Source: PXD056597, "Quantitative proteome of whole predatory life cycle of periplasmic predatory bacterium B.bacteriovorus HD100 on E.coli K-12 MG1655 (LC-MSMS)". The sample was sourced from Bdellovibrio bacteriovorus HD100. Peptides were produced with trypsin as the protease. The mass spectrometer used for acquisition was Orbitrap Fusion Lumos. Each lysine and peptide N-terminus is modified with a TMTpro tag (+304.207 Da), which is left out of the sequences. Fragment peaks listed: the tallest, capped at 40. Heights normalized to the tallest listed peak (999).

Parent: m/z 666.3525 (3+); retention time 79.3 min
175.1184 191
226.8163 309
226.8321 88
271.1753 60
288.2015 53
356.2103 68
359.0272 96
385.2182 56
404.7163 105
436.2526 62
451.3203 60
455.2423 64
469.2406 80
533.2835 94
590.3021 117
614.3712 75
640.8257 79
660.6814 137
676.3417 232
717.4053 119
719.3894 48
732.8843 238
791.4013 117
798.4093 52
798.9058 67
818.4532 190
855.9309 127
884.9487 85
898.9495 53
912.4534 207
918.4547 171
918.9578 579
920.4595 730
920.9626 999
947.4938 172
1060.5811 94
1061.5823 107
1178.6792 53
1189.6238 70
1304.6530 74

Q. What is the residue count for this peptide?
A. 14 residues in total.

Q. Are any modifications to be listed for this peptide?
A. None.

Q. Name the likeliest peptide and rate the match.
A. MTRDEIETALMNIR (99%)

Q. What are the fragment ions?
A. 175.12 y1, 288.20 y2, 533.28 y4, 717.41 y6, 818.45 y7, 947.49 y8, 1060.58 y9, 1189.62 y10, 1304.65 y11, 436.25 b1, 404.72 b4^2, 469.24 b5^2, 590.30 b7^2, 640.83 b8^2, 676.34 b9^2, 732.88 b10^2, 798.41 b11^2, 271.18 y2-NH3, 385.22 y3-NH3, 791.40 b4-NH3, 660.68 precursor-NH3^3, 798.91 b11^2 M+1, 1061.58 y9 M+1

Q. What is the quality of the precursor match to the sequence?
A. The calculated value is m/z 666.3542, and the resulting error is -2.5 ppm.

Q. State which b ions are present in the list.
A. b1, b4, b5, b7, b8, b9, b10 and b11.